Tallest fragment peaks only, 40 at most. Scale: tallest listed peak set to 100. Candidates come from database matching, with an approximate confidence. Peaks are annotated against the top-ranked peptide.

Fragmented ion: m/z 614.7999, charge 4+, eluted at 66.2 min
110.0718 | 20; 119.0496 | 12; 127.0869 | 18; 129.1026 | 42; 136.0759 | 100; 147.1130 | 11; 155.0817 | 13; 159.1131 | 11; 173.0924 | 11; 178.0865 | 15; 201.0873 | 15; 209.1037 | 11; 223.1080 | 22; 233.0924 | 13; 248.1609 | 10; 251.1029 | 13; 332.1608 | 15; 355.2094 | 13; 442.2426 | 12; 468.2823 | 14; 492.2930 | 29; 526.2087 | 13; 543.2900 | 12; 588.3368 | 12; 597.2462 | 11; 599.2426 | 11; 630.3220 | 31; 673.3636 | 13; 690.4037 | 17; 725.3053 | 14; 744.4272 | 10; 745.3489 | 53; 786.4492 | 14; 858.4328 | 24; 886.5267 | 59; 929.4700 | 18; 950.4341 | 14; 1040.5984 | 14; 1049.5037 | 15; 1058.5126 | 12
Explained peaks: {"110.0718": "immonium H", "129.1026": "y1-H2O+", "136.0759": "immonium Y", "147.1130": "y1+", "173.0924": "int AE-CO", "201.0873": "int AE", "209.1037": "int HA", "223.1080": "a2+", "233.0924": "b2-H2O+", "251.1029": "b2+", "332.1608": "b3-H2O+", "355.2094": "y3+", "442.2426": "y4+", "543.2900": "y5+", "630.3220": "y6+", "745.3489": "y7+", "858.4328": "y8+", "929.4700": "y9+", "1058.5126": "y10+"}
Suggested sequence: YSVLQQHAEADGVEALDSTSHAK
Probability correct: 90%
Competing matches: none close
PTMs: none; Precursor error: +3.6 ppm; Intensity explained: 57%; From protein: Sortilin (Sort1, Q6PHU5); Protein positions: 790-812; Species: Mus musculus

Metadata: Taxon: Mus musculus. Recorded for this sample: strain: C57BL/6J; material: isolated lung alveolar type 2 cells; genotype: Sftpc I73T knock-in with Emc3 deletion in AT2 cells (I73T/CreERT;Emc3 flox/flox). Proteins were cut into peptides with trypsin. These are HCD spectra acquired on Q Exactive HF.